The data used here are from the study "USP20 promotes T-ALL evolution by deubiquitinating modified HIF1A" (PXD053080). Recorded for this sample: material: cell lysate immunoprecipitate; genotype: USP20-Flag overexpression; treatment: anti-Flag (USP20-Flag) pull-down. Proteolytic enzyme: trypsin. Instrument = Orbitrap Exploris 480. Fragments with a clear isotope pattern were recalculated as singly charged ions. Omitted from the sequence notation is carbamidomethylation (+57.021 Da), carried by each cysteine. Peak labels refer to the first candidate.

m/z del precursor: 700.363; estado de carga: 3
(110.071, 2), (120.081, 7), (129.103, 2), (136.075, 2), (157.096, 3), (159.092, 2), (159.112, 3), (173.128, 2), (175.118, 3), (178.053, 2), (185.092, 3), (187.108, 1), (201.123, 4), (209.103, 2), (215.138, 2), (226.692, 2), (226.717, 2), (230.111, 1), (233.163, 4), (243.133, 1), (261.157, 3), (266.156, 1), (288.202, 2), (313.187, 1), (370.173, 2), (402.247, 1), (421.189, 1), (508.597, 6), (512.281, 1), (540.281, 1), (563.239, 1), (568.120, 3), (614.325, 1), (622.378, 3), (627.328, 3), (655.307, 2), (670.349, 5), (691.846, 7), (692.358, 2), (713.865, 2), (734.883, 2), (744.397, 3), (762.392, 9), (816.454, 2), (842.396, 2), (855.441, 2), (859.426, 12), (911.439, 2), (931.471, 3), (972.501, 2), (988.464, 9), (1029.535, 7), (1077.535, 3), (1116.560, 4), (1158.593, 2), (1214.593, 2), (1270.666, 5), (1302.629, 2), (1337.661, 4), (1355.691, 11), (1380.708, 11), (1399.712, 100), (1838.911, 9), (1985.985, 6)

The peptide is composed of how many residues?
A total of 17 residues.

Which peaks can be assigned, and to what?
110.071 Imm-H; 120.081 Imm-F; 175.118 y1; 233.163 a2; 261.157 b2; 563.239 y4; 855.441 y14²⁺; 988.464 y8; 1116.560 y9; 1838.911 y15; 1985.985 y16

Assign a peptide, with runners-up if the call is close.
1. IFEELTLHKPTQVMPCR, probability 0.99

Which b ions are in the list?
b2.

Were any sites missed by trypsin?
No.

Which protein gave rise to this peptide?
Kelch-like ECH-associated protein 1 (KEAP1, Q14145), residues 304 to 320.